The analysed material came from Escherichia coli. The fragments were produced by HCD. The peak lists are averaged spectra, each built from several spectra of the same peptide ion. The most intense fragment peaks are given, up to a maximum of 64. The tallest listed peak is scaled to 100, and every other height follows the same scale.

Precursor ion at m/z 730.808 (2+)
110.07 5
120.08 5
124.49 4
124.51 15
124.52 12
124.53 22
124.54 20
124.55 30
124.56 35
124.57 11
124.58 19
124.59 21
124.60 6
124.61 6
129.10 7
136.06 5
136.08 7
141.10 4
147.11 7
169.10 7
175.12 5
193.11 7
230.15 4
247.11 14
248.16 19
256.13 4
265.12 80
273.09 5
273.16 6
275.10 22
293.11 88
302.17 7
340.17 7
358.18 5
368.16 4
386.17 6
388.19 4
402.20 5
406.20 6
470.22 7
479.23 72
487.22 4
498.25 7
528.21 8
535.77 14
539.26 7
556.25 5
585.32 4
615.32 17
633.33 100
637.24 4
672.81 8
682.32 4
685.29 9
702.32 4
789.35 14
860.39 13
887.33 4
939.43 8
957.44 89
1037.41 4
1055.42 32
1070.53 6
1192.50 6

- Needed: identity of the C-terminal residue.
  The residue is lysine (K).

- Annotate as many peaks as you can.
  110.07 -> immonium H, 129.10 -> y1-H2O, 136.08 -> immonium Y, 141.10 -> int. PA-CO, 147.11 -> y1, 169.10 -> int. PA, 256.13 -> int. PAS, 265.12 -> a2, 273.16 -> y3-H3PO4, 275.10 -> b2-H2O, 293.11 -> b2, 388.19 -> b3-H2O, 402.20 -> y4-H3PO4, 406.20 -> b3, 479.23 -> y9-H3PO4²⁺, 528.21 -> y9²⁺, 535.77 -> y10-H3PO4²⁺, 539.26 -> y5-H3PO4, 556.25 -> int. PASYH, 637.24 -> y5, 685.29 -> int. PASYHE, 702.32 -> y6-H3PO4, 789.35 -> y7-H3PO4, 860.39 -> y8-H3PO4, 887.33 -> y7, 957.44 -> y9-H3PO4, 1037.41 -> y9-H2O, 1055.42 -> y9, 1070.53 -> y10-H3PO4

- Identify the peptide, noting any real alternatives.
  EYLPASYHEGS[+79.9663]K
Estimated confidence: 99%

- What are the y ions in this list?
  y1, y5, y7 and y9.